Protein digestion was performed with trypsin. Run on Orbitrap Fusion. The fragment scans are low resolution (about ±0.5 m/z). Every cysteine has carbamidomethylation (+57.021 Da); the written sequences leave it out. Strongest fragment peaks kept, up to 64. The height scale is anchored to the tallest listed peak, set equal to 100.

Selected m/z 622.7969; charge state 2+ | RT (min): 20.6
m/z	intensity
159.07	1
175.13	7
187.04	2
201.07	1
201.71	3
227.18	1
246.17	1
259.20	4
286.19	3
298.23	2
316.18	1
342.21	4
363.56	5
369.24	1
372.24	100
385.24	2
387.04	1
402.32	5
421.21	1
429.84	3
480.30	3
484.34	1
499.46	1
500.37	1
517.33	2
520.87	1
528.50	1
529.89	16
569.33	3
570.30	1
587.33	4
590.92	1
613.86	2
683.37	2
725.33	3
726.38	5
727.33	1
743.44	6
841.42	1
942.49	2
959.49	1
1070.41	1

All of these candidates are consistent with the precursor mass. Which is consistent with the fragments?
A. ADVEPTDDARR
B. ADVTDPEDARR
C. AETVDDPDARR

Answer: B

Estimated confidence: almost certain, 99%
What each peak is: 175.13 is y1, 187.04 is b2, 286.19 is b3, 372.24 is y6²⁺, 402.32 is y3, 429.84 is y7²⁺, 480.30 is y8²⁺, 517.33 is y4, 529.89 is y9²⁺, 587.33 is y10²⁺, 725.33 is y6-H2O, 726.38 is y6-NH3, 727.33 is y6-NH3 M+1, 743.44 is y6, 942.49 is y8-NH3